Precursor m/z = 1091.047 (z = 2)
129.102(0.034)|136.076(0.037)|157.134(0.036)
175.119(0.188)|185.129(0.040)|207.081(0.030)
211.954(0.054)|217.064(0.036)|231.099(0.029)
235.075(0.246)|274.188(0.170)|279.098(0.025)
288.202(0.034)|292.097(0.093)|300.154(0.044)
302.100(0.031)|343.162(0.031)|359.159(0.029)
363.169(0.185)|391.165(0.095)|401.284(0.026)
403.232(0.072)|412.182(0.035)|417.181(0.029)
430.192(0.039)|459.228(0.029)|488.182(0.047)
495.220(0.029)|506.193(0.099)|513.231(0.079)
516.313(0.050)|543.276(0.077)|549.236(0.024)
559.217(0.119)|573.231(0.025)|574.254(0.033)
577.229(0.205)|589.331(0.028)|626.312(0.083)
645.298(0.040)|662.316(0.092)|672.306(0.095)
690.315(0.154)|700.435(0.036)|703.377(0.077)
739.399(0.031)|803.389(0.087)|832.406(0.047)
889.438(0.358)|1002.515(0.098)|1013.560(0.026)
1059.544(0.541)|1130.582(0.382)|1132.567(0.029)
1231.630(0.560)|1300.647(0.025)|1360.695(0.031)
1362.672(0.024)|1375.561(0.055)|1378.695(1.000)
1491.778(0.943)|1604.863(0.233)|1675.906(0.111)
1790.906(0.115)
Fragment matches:
y1 +R 175.119
y2 +V 274.188
y3 +E 403.232
y5 +SV 589.331
y6 +N 703.377
y8 +GE 889.438
y9 +I 1002.515
y10 +G 1059.544
y11 +A 1130.582
y12 +T 1231.630
y13 +F 1378.695
y14 +I 1491.778
y15 +I 1604.863
y16 +A 1675.906
b2 +M[Oxidation]S 235.075
b3 +G 292.097
b4 +V 391.165
b5 +D 506.193
b6 +A 577.229
b7 +I 690.315
b8 +I 803.389
y13-H2O 1360.695
b2-H2O 217.064
b5-H2O 488.182
b6-CH4SO 513.231
b6-H2O 559.217
b7-CH4SO 626.312
b7-H2O 672.306
b8-CH4SO 739.399
a2 207.081
a4 363.169
a6 549.236
a7 662.316
int. AI-CO 157.134
int. AI 185.129
int. DAI 300.154
int. GVDA 343.162
int. SGVD 359.159
int. ENSV 430.192
Peptide candidates: {"M[Oxidation]SGVDAIIFTAGIGENSVEVR": "confident, 99%"}
Monoisotopic mass: 2180.0783 Da | Matched intensity: 87% | Cleavages seen: 17 of 20 | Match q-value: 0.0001 | Organism: Bacillus subtilis | Stretches of unproven order: M1-S2, G14-E15, S17-V18

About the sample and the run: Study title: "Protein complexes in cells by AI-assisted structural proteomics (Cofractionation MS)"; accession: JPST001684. The material is from Bacillus subtilis subsp. subtilis str. 168. Sample conditions: strain: 168. Proteolysis: trypsin. The instrument was Q Exactive.